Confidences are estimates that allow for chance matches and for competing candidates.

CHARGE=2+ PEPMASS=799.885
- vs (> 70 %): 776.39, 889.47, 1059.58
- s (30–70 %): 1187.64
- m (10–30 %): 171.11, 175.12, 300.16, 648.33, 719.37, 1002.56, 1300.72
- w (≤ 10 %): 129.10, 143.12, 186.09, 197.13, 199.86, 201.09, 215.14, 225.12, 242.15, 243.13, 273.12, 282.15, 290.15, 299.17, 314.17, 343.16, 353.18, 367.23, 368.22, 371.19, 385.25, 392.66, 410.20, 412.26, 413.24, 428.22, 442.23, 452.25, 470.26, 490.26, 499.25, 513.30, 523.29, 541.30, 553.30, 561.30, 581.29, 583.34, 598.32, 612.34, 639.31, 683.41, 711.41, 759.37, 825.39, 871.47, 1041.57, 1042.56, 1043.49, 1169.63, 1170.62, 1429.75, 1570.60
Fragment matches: 639.31 -> y6 | 825.39 -> y7 | 1043.49 -> y9 | 343.16 -> b3 | 129.10 -> y1-H2O
Likeliest peptide: VNENVFAWSNYAGK
Match confidence: 90%
Also possible: none close
Modified residues: none
Elemental formula: C73H103N19O22
Monoisotopic mass: 1597.7525 Da
Share of listed intensity explained: 2%
Bonds covered: 4 of 13
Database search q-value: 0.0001
Precursor neutral mass: 1597.755 Da
Likely also present: VAELQGILGASATVDR (2+), giving 171.11 -> b2 | 175.12 -> y1 | 290.15 -> y2 | 300.16 -> b3 | 413.24 -> b4 | 490.26 -> y4 | 541.30 -> b5 | 561.30 -> y5 | 598.32 -> b6 | 648.33 -> y6 | 711.41 -> b7 | 719.37 -> y7 | 776.39 -> y8 | 889.47 -> y9 | 1002.56 -> y10 | 1059.58 -> y11 | 1187.64 -> y12 | 1300.72 -> y13

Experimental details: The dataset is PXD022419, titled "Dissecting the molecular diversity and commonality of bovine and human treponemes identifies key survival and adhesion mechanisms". The sample: organism: Treponema phagedenis; material: cell pellet. Protease: trypsin. What were the spectra measured on? Q Exactive.